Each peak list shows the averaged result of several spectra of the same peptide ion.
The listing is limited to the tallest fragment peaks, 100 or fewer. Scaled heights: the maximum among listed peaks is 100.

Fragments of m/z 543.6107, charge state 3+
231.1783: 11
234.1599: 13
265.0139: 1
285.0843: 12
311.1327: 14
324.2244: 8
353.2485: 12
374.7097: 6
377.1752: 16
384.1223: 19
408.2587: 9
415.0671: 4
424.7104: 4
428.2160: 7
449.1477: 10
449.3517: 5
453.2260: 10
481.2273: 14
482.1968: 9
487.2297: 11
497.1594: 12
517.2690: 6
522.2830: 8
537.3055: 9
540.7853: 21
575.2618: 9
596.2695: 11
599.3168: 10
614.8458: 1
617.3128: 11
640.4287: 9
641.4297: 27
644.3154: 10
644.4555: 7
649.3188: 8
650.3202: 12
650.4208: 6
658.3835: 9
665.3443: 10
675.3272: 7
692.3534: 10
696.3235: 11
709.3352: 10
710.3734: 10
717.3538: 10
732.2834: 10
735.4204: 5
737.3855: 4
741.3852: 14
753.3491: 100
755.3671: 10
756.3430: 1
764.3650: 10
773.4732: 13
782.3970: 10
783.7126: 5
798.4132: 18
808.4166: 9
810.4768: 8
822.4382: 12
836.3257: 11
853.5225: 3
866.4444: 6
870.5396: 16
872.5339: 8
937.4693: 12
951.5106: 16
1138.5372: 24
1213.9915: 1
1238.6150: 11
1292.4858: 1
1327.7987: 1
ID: IFMVGSGALGC[Carbamidomethyl]EFLK
Confidence in the match: 0.90
Close rivals: none in contention
Molecular formula: C74H117N17O20S2
Monoisotopic mass: 1627.8102 Da
Intensity explained: 25%
Residues whose order the peaks leave open: I1-V4, G5-G7, C11-K15
What each peak is:
696.3235  y5+
753.3491  y6+
377.1752  y6++
866.4444  y7+
937.4693  y8+
1138.5372  y11+
692.3534  b7+
424.7104  y7-H2O++
617.3128  b6-H2O+

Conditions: The sample comes from Zea mays. Fragmentation = CID.